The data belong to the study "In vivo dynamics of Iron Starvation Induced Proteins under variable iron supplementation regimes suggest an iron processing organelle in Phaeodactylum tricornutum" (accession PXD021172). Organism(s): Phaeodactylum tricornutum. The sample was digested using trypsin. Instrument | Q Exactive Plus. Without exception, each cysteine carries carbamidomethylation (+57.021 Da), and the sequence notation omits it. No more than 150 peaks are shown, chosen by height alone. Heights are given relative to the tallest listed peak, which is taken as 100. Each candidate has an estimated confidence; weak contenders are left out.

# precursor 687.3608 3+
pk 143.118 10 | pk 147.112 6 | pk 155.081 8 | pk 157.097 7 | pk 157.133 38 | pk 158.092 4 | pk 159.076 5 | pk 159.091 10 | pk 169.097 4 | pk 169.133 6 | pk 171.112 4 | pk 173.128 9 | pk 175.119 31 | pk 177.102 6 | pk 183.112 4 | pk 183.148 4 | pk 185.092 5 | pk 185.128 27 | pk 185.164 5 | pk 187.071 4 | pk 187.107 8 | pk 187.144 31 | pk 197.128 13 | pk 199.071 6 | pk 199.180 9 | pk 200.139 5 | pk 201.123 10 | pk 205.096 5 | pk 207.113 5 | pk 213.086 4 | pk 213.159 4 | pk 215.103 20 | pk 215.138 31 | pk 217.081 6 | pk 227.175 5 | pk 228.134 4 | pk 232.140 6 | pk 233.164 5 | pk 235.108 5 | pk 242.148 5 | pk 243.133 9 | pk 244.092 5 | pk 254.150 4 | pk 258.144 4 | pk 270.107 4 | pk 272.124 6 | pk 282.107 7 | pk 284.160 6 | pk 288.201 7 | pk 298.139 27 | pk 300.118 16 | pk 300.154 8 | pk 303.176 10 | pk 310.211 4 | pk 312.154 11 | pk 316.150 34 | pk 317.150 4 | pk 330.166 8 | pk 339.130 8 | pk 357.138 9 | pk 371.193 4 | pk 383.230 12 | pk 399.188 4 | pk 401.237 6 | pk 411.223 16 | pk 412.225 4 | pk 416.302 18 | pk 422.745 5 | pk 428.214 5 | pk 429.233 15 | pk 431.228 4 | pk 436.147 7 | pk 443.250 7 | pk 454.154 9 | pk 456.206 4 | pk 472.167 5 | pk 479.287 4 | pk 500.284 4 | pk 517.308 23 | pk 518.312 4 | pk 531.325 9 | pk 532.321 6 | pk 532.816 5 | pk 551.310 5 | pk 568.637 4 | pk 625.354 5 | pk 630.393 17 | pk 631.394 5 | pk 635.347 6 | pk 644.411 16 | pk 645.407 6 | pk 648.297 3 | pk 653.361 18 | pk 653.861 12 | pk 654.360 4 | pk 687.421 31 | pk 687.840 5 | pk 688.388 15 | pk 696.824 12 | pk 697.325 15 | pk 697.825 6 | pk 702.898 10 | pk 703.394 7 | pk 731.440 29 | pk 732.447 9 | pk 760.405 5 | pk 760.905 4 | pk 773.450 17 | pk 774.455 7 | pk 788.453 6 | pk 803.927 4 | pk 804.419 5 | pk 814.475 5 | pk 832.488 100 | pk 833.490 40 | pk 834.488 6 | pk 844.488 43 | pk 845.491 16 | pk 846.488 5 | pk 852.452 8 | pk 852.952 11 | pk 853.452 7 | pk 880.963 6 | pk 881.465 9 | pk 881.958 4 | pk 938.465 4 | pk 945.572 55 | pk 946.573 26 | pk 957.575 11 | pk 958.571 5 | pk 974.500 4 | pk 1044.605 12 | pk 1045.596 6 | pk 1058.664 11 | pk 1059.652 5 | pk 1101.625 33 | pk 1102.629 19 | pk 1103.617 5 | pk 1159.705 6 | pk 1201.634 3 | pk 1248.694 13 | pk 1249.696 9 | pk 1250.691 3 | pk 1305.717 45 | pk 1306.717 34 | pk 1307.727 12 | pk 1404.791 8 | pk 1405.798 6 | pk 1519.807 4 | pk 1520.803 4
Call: IADGPSDVGFGSIAELDKLR, 0.99
Mods: none | Molecular formula: C90H146N24O31 | Theoretical neutral mass: 2059.0586 Da | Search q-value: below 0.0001 | Protein match: succinate dehydrogenase (PTTT1_LOCUS43282, A0A8J9SUC5) | Order taken from the database: I1-A2
Annotated peaks: y1 +R at 175.119, y2 +L at 288.201, y3 +K at 416.302, y4 +D at 531.325, y5 +L at 644.411, y6 +E at 773.450, y7 +A at 844.488, y7^2 at 422.745, y8 +I at 957.575, y8^2 at 479.287, y9 +S at 1044.605, y10 +G at 1101.625, y10^2 at 551.310, y11 +F at 1248.694, y12 +G at 1305.717, y12^2 at 653.361, y13 +V at 1404.791, y13^2 at 702.898, y14 +D at 1519.807, y14^2 at 760.405, y15^2 +S at 803.927, y16^2 +P at 852.452, y17^2 +G at 880.963, y18^2 +D at 938.465, b2 +IA at 185.128, b3 +D at 300.154, y1-NH3 at 158.092, y3-NH3^2 at 200.139, a2 at 157.133, ADG internal at 244.092, GSI internal at 258.144, DGP internal at 270.107, DVG internal at 272.124, PSD-H2O internal at 282.107, PSD internal at 300.118, DGPS internal at 357.138, PSDV internal at 399.188, PSDVG internal at 456.206, y12^2 M+1 at 653.861, y12^2 M+2 at 654.360, y13^2 M+1 at 703.394, y14^2 M+1 at 760.905, y6 M+1 at 774.455, y7 M+1 at 845.491, y7 M+2 at 846.488, y16^2 M+1 at 852.952, y16^2 M+2 at 853.452, y17^2 M+1 at 881.465, y8 M+1 at 958.571, y10 M+1 at 1102.629, y11 M+1 at 1249.696, y11 M+2 at 1250.691, y12 M+1 at 1306.717, y12 M+2 at 1307.727, y13 M+1 at 1405.798, y14 M+1 at 1520.803
Looks chimeric with: VDTLITTLTIAGR [z=2] - b2 at 215.103, y2 at 232.140, y3 at 303.176, b3 at 316.150, b4 at 429.233, y5 at 517.308, y6 at 630.393, y7 at 731.440, y8 at 832.488, y9 at 945.572, y11 at 1159.705